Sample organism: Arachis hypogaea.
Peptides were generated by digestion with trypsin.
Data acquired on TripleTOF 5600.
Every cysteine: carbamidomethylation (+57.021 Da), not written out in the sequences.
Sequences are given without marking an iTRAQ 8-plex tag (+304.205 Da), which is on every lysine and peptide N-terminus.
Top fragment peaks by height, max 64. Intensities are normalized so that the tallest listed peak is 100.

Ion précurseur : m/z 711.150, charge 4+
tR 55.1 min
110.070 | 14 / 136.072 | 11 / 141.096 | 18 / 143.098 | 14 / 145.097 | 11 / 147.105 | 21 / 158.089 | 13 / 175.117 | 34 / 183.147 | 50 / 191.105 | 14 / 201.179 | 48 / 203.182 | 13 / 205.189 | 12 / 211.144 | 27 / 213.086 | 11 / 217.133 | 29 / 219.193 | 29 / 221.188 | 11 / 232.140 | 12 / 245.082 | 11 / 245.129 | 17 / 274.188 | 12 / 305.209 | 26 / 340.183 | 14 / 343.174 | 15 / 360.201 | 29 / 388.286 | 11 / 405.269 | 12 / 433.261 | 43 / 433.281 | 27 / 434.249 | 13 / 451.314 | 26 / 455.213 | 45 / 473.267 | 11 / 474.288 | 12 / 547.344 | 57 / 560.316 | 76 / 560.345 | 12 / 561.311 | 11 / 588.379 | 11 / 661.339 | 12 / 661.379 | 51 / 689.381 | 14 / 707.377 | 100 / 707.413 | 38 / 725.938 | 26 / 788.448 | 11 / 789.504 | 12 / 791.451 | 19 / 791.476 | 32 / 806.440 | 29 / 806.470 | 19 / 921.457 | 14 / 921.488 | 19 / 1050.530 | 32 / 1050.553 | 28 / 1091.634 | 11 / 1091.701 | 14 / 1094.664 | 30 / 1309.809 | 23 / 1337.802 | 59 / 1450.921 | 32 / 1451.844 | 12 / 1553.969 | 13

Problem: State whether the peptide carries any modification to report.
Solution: Negative.

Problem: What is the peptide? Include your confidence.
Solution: QLDKPFLMPIEDVFSIQGR - 99%

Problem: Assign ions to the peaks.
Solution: y1 = 175.117, y2 = 232.140, y3 = 360.201, y5 = 560.316, y6 = 707.377, y7 = 806.440, y8 = 921.488, y9 = 1050.530, b3 = 661.379, b4 2+ = 547.344, b6 = 1337.802, b7 2+ = 725.938, b8 2+ = 791.476, y1-NH3 = 158.089, y3-NH3 = 343.174, y6-H2O = 689.381, y7-H2O = 788.448, a1 = 405.269, a6 = 1309.809, int(PI-CO) = 183.147, int(PI) = 211.144, int(PF-CO) = 217.133, int(PF) = 245.129, int(PIED) = 455.213

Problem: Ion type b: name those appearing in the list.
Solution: b3, b4, b6, b7 and b8.